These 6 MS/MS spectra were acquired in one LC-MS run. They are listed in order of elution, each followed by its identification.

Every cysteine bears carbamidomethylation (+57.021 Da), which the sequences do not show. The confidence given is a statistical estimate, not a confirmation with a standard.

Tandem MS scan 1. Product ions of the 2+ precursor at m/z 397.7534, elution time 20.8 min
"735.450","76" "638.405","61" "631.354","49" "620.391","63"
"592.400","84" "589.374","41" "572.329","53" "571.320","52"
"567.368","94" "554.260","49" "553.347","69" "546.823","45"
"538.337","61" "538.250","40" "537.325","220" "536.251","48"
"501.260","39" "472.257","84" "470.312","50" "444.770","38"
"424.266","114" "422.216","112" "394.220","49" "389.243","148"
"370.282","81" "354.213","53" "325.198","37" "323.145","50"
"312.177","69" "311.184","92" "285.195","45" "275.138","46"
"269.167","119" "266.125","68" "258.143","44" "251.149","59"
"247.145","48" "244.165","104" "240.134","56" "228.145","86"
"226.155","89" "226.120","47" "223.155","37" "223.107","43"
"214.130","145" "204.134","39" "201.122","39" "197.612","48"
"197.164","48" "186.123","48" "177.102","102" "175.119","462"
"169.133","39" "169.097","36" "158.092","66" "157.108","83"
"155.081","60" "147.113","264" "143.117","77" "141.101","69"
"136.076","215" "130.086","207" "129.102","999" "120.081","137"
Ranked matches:
1. RAPVPVR - very high, 99%
Calculated monoisotopic mass: 793.4923 Da
Protein match: Interleukin enhancer-binding factor 3 (ILF3, Q12906)
Protein's organism: Homo sapiens
Order not shown by the fragments: P5-V6
Identified fragments:
"735.450","76"[?] "638.405","61"[y6] "631.354","49"[?] "620.391","63"[b6]
"592.400","84"[?] "589.374","41"[?] "572.329","53"[?] "571.320","52"[?]
"567.368","94"[y5] "554.260","49"[?] "553.347","69"[?] "546.823","45"[?]
"538.337","61"[?] "538.250","40"[?] "537.325","220"[?] "536.251","48"[?]
"501.260","39"[?] "472.257","84"[?] "470.312","50"[y4] "444.770","38"[?]
"424.266","114"[b4] "422.216","112"[?] "394.220","49"[?] "389.243","148"[precursor-NH3^2]
"370.282","81"[?] "354.213","53"[y3-NH3] "325.198","37"[b3] "323.145","50"[?]
"312.177","69"[?] "311.184","92"[y6-NH3^2] "285.195","45"[?] "275.138","46"[?]
"269.167","119"[?] "266.125","68"[?] "258.143","44"[?] "251.149","59"[?]
"247.145","48"[?] "244.165","104"[?] "240.134","56"[?] "228.145","86"[b2]
"226.155","89"[?] "226.120","47"[?] "223.155","37"[?] "223.107","43"[?]
"214.130","145"[?] "204.134","39"[?] "201.122","39"[?] "197.612","48"[?]
"197.164","48"[?] "186.123","48"[?] "177.102","102"[?] "175.119","462"[y1]
"169.133","39"[?] "169.097","36"[?] "158.092","66"[y1-NH3] "157.108","83"[y1-H2O]
"155.081","60"[?] "147.113","264"[?] "143.117","77"[?] "141.101","69"[?]
"136.076","215"[?] "130.086","207"[?] "129.102","999"[?] "120.081","137"[?]

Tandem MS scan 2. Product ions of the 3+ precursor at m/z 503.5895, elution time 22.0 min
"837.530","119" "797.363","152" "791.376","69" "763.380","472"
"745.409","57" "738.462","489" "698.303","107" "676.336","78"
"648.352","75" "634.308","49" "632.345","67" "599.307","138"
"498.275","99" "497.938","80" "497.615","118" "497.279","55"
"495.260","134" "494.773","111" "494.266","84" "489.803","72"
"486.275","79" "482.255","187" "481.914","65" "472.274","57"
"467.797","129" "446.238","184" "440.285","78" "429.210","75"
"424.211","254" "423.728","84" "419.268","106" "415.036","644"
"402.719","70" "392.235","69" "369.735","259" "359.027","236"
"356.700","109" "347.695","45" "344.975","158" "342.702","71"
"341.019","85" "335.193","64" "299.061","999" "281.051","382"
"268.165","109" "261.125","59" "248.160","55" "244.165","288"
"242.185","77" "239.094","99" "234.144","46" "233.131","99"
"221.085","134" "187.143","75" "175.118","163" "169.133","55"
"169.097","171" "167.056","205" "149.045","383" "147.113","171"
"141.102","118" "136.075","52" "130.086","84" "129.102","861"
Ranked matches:
1. GRPCKIVEM(ox)STSK - high, 90%
Calculated monoisotopic mass: 1507.7487 Da
Order not shown by the fragments: G1-K5, E8-S10
Identified fragments:
"837.530","119"[?] "797.363","152"[y7] "791.376","69"[?] "763.380","472"[?]
"745.409","57"[?] "738.462","489"[?] "698.303","107"[y6] "676.336","78"[?]
"648.352","75"[?] "634.308","49"[y6-CH4SO] "632.345","67"[?] "599.307","138"[b5]
"498.275","99"[?] "497.938","80"[?] "497.615","118"[?] "497.279","55"[?]
"495.260","134"[?] "494.773","111"[?] "494.266","84"[?] "489.803","72"[?]
"486.275","79"[?] "482.255","187"[precursor-CH4SO^3] "481.914","65"[?] "472.274","57"[?]
"467.797","129"[?] "446.238","184"[?] "440.285","78"[?] "429.210","75"[?]
"424.211","254"[?] "423.728","84"[?] "419.268","106"[?] "415.036","644"[?]
"402.719","70"[?] "392.235","69"[?] "369.735","259"[?] "359.027","236"[?]
"356.700","109"[b6^2] "347.695","45"[b6-H2O^2] "344.975","158"[?] "342.702","71"[?]
"341.019","85"[?] "335.193","64"[y3] "299.061","999"[?] "281.051","382"[?]
"268.165","109"[?] "261.125","59"[?] "248.160","55"[?] "244.165","288"[?]
"242.185","77"[?] "239.094","99"[?] "234.144","46"[y2] "233.131","99"[?]
"221.085","134"[?] "187.143","75"[?] "175.118","163"[?] "169.133","55"[?]
"169.097","171"[?] "167.056","205"[?] "149.045","383"[?] "147.113","171"[y1]
"141.102","118"[?] "136.075","52"[?] "130.086","84"[y1-NH3] "129.102","861"[y1-H2O]

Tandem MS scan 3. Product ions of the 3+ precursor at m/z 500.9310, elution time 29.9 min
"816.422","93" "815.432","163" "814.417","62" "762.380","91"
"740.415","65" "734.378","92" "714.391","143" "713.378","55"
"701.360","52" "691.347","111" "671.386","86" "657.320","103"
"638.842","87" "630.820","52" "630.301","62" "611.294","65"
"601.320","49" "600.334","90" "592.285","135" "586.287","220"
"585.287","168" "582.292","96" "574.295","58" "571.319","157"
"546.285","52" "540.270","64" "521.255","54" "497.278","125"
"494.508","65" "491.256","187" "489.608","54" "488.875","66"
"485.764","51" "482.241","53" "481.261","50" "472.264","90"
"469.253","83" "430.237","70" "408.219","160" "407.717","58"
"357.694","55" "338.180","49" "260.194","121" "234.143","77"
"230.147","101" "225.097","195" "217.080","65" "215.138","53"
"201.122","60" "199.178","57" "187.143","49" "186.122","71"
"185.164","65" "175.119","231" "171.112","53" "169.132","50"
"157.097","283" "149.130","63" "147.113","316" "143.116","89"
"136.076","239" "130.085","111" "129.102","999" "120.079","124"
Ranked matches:
1. SHIMAAKAVANTMR - very high, 99%
Calculated monoisotopic mass: 1499.7701 Da
Protein match: T-complex protein 1 subunit epsilon (CCT5, P48643)
Protein's organism: Homo sapiens
Order not shown by the fragments: S1-H2, M4-A5, N11-M13
Identified fragments:
"816.422","93"[?] "815.432","163"[?] "814.417","62"[?] "762.380","91"[y7]
"740.415","65"[?] "734.378","92"[?] "714.391","143"[?] "713.378","55"[?]
"701.360","52"[?] "691.347","111"[y6] "671.386","86"[?] "657.320","103"[?]
"638.842","87"[y12^2] "630.820","52"[?] "630.301","62"[?] "611.294","65"[b6]
"601.320","49"[?] "600.334","90"[?] "592.285","135"[y5] "586.287","220"[?]
"585.287","168"[?] "582.292","96"[?] "574.295","58"[?] "571.319","157"[?]
"546.285","52"[?] "540.270","64"[b5] "521.255","54"[y4] "497.278","125"[?]
"494.508","65"[?] "491.256","187"[?] "489.608","54"[?] "488.875","66"[?]
"485.764","51"[?] "482.241","53"[?] "481.261","50"[y9^2] "472.264","90"[y9-H2O^2]
"469.253","83"[?] "430.237","70"[?] "408.219","160"[?] "407.717","58"[?]
"357.694","55"[?] "338.180","49"[b3] "260.194","121"[?] "234.143","77"[?]
"230.147","101"[?] "225.097","195"[b2] "217.080","65"[?] "215.138","53"[?]
"201.122","60"[?] "199.178","57"[?] "187.143","49"[?] "186.122","71"[?]
"185.164","65"[?] "175.119","231"[y1] "171.112","53"[?] "169.132","50"[?]
"157.097","283"[?] "149.130","63"[?] "147.113","316"[?] "143.116","89"[?]
"136.076","239"[?] "130.085","111"[?] "129.102","999"[?] "120.079","124"[?]

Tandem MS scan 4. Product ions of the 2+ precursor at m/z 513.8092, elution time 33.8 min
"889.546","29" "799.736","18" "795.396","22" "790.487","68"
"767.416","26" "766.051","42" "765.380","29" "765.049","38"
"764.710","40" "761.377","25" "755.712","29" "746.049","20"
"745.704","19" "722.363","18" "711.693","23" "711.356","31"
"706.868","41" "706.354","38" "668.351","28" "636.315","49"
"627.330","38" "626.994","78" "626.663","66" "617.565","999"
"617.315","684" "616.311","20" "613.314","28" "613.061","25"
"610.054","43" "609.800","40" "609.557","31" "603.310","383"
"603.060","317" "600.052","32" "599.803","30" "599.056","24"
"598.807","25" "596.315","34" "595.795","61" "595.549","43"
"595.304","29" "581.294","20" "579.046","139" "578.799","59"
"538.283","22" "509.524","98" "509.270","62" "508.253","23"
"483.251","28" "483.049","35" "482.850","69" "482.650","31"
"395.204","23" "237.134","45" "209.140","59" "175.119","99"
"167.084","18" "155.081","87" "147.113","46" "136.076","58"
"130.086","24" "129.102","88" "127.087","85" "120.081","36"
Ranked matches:
1. HVVFGQVIK - high, 90%
Calculated monoisotopic mass: 1025.6022 Da
Protein match: Peptidyl-prolyl cis-trans isomerase D (PPID, Q08752)
Protein's organism: Homo sapiens
Order not shown by the fragments: V3-Q6
Identified fragments:
"889.546","29"[y8] "799.736","18"[?] "795.396","22"[?] "790.487","68"[y7]
"767.416","26"[b7] "766.051","42"[?] "765.380","29"[?] "765.049","38"[?]
"764.710","40"[?] "761.377","25"[?] "755.712","29"[?] "746.049","20"[?]
"745.704","19"[?] "722.363","18"[?] "711.693","23"[?] "711.356","31"[?]
"706.868","41"[?] "706.354","38"[?] "668.351","28"[b6] "636.315","49"[?]
"627.330","38"[?] "626.994","78"[?] "626.663","66"[?] "617.565","999"[?]
"617.315","684"[?] "616.311","20"[?] "613.314","28"[?] "613.061","25"[?]
"610.054","43"[?] "609.800","40"[?] "609.557","31"[?] "603.310","383"[?]
"603.060","317"[?] "600.052","32"[?] "599.803","30"[?] "599.056","24"[?]
"598.807","25"[?] "596.315","34"[?] "595.795","61"[?] "595.549","43"[?]
"595.304","29"[?] "581.294","20"[?] "579.046","139"[?] "578.799","59"[?]
"538.283","22"[?] "509.524","98"[?] "509.270","62"[?] "508.253","23"[?]
"483.251","28"[?] "483.049","35"[?] "482.850","69"[?] "482.650","31"[?]
"395.204","23"[?] "237.134","45"[b2] "209.140","59"[a2] "175.119","99"[?]
"167.084","18"[?] "155.081","87"[?] "147.113","46"[y1] "136.076","58"[?]
"130.086","24"[y1-NH3] "129.102","88"[y1-H2O] "127.087","85"[?] "120.081","36"[imm(F)]

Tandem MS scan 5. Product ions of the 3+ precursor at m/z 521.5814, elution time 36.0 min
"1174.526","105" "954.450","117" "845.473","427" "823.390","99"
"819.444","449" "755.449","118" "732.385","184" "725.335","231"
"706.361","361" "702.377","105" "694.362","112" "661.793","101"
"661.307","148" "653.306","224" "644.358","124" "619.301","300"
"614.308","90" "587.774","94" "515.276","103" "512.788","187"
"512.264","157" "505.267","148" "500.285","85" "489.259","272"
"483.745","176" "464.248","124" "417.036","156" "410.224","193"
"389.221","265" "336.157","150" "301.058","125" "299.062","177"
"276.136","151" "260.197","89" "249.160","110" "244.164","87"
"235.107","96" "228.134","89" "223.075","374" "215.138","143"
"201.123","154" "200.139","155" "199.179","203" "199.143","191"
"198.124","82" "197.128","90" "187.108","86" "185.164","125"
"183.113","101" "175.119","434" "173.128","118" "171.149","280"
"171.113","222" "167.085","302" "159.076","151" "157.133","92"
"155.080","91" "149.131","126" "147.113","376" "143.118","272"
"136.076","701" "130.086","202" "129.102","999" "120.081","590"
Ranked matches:
1. IGAFGYMECSAKTK - very high, 99%
Calculated monoisotopic mass: 1561.7269 Da
Protein match: Transforming protein RhoA (RHOA, P61586)
Protein's organism: Homo sapiens
Order not shown by the fragments: G5-Y6, C9-T13
Identified fragments:
"1174.526","105"[y10] "954.450","117"[y8] "845.473","427"[?] "823.390","99"[y7]
"819.444","449"[?] "755.449","118"[?] "732.385","184"[?] "725.335","231"[y13^2]
"706.361","361"[?] "702.377","105"[?] "694.362","112"[y6] "661.793","101"[?]
"661.307","148"[y11^2] "653.306","224"[?] "644.358","124"[?] "619.301","300"[?]
"614.308","90"[?] "587.774","94"[y10^2] "515.276","103"[?] "512.788","187"[?]
"512.264","157"[?] "505.267","148"[?] "500.285","85"[?] "489.259","272"[?]
"483.745","176"[?] "464.248","124"[?] "417.036","156"[?] "410.224","193"[?]
"389.221","265"[b4] "336.157","150"[?] "301.058","125"[?] "299.062","177"[?]
"276.136","151"[int(GAF)] "260.197","89"[?] "249.160","110"[?] "244.164","87"[?]
"235.107","96"[?] "228.134","89"[?] "223.075","374"[?] "215.138","143"[?]
"201.123","154"[?] "200.139","155"[?] "199.179","203"[?] "199.143","191"[?]
"198.124","82"[?] "197.128","90"[?] "187.108","86"[?] "185.164","125"[?]
"183.113","101"[?] "175.119","434"[?] "173.128","118"[?] "171.149","280"[?]
"171.113","222"[b2] "167.085","302"[?] "159.076","151"[?] "157.133","92"[?]
"155.080","91"[?] "149.131","126"[?] "147.113","376"[y1] "143.118","272"[a2]
"136.076","701"[imm(Y)] "130.086","202"[y1-NH3] "129.102","999"[y1-H2O] "120.081","590"[imm(F)]

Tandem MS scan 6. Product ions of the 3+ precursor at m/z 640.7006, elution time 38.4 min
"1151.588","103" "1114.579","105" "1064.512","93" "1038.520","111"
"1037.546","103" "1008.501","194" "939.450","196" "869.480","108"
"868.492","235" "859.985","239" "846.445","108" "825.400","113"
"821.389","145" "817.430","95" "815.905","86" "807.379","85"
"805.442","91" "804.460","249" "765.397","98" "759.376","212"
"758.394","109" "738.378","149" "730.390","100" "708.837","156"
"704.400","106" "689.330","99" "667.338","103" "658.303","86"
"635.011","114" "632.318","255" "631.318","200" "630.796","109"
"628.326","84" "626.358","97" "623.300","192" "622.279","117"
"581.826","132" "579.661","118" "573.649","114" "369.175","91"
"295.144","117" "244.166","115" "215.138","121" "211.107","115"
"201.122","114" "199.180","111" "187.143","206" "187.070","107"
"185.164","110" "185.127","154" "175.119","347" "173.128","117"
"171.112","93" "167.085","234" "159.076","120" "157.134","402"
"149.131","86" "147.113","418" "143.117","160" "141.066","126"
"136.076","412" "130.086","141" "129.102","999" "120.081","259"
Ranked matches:
1. AIQSLKKIVNSAQTGSFK - very high, 99%
Calculated monoisotopic mass: 1919.0840 Da
Protein match: ATP synthase F(0) complex subunit g, mitochondrial (ATP5MG, O75964)
Protein's organism: Homo sapiens
Order not shown by the fragments: A1-I2, S4-L5, Q13-F17
Identified fragments:
"1151.588","103"[y11] "1114.579","105"[?] "1064.512","93"[?] "1038.520","111"[y10]
"1037.546","103"[?] "1008.501","194"[?] "939.450","196"[y9] "869.480","108"[?]
"868.492","235"[y16^2] "859.985","239"[y16-NH3^2] "846.445","108"[?] "825.400","113"[y8]
"821.389","145"[?] "817.430","95"[?] "815.905","86"[?] "807.379","85"[?]
"805.442","91"[b16-NH3^2] "804.460","249"[y15^2] "765.397","98"[?] "759.376","212"[?]
"758.394","109"[?] "738.378","149"[y7] "730.390","100"[?] "708.837","156"[?]
"704.400","106"[y13^2] "689.330","99"[?] "667.338","103"[y6] "658.303","86"[?]
"635.011","114"[?] "632.318","255"[?] "631.318","200"[?] "630.796","109"[?]
"628.326","84"[?] "626.358","97"[?] "623.300","192"[?] "622.279","117"[?]
"581.826","132"[?] "579.661","118"[?] "573.649","114"[?] "369.175","91"[?]
"295.144","117"[?] "244.166","115"[?] "215.138","121"[?] "211.107","115"[y4-NH3^2]
"201.122","114"[?] "199.180","111"[?] "187.143","206"[?] "187.070","107"[?]
"185.164","110"[?] "185.127","154"[b2] "175.119","347"[?] "173.128","117"[?]
"171.112","93"[?] "167.085","234"[?] "159.076","120"[?] "157.134","402"[a2]
"149.131","86"[?] "147.113","418"[y1] "143.117","160"[?] "141.066","126"[?]
"136.076","412"[?] "130.086","141"[y1-NH3] "129.102","999"[y1-H2O] "120.081","259"[imm(F)]

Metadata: The sample under study is from Homo sapiens. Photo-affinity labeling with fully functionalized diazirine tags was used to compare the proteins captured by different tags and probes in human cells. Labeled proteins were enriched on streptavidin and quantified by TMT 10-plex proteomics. Proteins were cut into peptides with trypsin. Recorded with HCD fragmentation (instrument: Orbitrap Fusion Lumos).